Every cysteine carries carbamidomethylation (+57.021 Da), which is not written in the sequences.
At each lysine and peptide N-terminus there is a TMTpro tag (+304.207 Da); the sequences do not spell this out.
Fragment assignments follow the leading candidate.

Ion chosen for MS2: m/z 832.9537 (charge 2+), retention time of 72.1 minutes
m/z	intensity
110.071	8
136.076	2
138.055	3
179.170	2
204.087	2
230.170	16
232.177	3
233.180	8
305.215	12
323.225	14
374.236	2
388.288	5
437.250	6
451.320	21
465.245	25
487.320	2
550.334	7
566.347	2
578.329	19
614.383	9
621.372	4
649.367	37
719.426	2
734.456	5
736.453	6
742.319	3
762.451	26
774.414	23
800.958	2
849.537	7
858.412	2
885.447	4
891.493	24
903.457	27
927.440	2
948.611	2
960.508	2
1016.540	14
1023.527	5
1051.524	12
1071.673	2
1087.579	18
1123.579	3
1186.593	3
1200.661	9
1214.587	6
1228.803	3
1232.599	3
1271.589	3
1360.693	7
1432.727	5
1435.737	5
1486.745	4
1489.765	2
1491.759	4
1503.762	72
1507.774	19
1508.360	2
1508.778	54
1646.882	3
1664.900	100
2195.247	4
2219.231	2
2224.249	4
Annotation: 451.320 y1; 614.383 y2; 774.414 y3; 903.457 y4; 1016.540 y5; 1087.579 y6; 1200.661 y7; 465.245 b1; 578.329 b2; 649.367 b3; 762.451 b4; 891.493 b5; 1051.524 b6; 1214.587 b7; 885.447 y4-H2O; 437.250 a1; 550.334 a2; 621.372 a3; 734.456 a4; 1023.527 a6; 1186.593 a7; 1664.900 parent; 136.076 imm. Y; 305.215 tag ion
ID: CIAIECYK [0.99]
Mods: only the fixed ones; Monoisotopic mass: 1663.8923 Da; Error: +0.3 ppm; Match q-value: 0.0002; Source protein: 3-dehydrosphinganine reductase (Kdsr, A0A8I6AMK1); Residues: 47-54; Protein's organism: Rattus norvegicus; Measured neutral mass: 1663.893 Da; Order not fixed by the main ion series: none

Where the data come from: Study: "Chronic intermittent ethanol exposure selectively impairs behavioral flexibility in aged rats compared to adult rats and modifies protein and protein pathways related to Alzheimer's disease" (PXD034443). Sampled organism(s): Rattus norvegicus. The sample: material: hippocampus; time: young adult (8 weeks old at start); tmt mix: ethanol gavage and water gavage rats; fraction: 7. For digestion, trypsin was used. Spectra were acquired on Q Exactive HF.